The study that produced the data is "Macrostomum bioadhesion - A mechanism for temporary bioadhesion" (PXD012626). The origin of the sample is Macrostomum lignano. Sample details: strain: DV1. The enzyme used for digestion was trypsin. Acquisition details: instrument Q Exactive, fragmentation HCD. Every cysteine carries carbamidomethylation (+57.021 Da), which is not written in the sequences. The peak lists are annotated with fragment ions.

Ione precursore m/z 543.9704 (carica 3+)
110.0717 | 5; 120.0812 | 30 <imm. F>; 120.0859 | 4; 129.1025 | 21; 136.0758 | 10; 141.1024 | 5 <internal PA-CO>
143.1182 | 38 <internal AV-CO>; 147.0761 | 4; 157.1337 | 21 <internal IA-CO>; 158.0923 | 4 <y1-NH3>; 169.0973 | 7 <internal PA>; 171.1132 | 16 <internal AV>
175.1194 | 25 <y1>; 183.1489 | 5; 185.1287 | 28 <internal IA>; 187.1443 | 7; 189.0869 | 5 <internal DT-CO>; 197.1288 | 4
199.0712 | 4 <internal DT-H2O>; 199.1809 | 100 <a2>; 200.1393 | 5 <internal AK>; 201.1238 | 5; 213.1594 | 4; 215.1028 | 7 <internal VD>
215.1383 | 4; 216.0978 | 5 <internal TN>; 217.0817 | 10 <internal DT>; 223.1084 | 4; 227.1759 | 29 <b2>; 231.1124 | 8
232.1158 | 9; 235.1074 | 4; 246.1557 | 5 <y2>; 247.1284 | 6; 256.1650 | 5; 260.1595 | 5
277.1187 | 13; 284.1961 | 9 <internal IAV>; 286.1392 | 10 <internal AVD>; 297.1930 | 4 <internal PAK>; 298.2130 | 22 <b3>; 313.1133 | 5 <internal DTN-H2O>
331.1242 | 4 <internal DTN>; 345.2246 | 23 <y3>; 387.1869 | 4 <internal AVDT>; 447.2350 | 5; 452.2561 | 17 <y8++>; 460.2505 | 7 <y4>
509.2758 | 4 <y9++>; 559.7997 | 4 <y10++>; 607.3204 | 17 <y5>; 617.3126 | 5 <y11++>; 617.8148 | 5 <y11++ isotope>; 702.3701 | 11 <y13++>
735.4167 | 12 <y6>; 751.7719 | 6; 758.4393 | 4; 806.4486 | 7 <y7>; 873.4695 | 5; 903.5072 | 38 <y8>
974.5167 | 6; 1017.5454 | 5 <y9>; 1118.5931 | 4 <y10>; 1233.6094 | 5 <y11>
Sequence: IIAVDTNPAKFDVAR, probability 0.99
Theoretical neutral mass: 1628.8886 Da
Precursor error: +0.5 ppm
Bond coverage: 13 of 14
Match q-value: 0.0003
Residues the ladder does not order: none